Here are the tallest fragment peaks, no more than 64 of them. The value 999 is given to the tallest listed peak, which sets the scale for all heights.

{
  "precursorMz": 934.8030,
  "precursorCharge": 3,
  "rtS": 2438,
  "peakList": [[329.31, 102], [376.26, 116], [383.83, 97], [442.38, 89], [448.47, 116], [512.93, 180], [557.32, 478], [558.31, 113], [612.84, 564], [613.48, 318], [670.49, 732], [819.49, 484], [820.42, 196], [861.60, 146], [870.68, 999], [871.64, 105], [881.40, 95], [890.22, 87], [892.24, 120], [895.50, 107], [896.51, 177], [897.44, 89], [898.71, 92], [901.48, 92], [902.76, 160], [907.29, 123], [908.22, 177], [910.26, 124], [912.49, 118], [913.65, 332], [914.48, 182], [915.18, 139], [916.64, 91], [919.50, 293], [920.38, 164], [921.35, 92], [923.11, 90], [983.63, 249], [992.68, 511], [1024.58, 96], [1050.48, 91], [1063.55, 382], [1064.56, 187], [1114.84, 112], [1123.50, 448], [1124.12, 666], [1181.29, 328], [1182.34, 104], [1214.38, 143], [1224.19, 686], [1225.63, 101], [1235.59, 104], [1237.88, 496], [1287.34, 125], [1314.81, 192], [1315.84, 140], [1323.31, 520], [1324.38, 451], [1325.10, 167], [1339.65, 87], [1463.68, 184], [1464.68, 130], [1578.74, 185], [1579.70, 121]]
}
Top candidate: [TMT6plex]-VIDFDEN[Deamidated]TALDDAEEESFRK[TMT6plex] (0.95)
Modified residues: a TMT 6/10/11-plex tag on the N-terminus, deamidation on N7 and a TMT 6/10/11-plex tag on K20
Calculated monoisotopic mass: 2801.3649 Da
Error: +7.9 ppm
Bonds covered: 13 of 19
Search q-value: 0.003
Precursor neutral mass: 2801.387 Da
Annotated peaks: {"329.31": "b1", "376.26": "y1", "383.83": "y4^2", "442.38": "b2", "448.47": "y5^2", "512.93": "y6^2", "557.32": "b3", "558.31": "b3 iso1", "612.84": "y8^2", "670.49": "y9^2", "819.49": "b5", "820.42": "b5 iso1", "861.60": "y13-H2O^2", "870.68": "y13^2", "890.22": "b14^2", "895.50": "y5", "983.63": "y15-H2O^2", "992.68": "y15^2", "1024.58": "y6", "1050.48": "y16^2", "1063.55": "b7", "1064.56": "b7 iso1", "1123.50": "y17^2", "1181.29": "y18^2", "1214.38": "b19^2", "1235.59": "b9", "1237.88": "y19^2", "1339.65": "y9", "1463.68": "b11", "1464.68": "b11 iso1", "1578.74": "b12", "1579.70": "b12 iso1"}

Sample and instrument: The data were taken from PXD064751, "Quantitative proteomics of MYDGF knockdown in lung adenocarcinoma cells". Sample origin: Homo sapiens. Protein in TEABC, TCEP reduction, MMTS alkylation, trypsin digestion, TMT 6-plex labelling and pooling; SCX fractionation then nano reversed-phase C18 LC-MS/MS on an Orbitrap Fusion Lumos. The protein sample was treated with trypsin for digestion. Recorded with CID fragmentation (instrument: Orbitrap Fusion Lumos). Fragment m/z values are accurate only to about 0.5.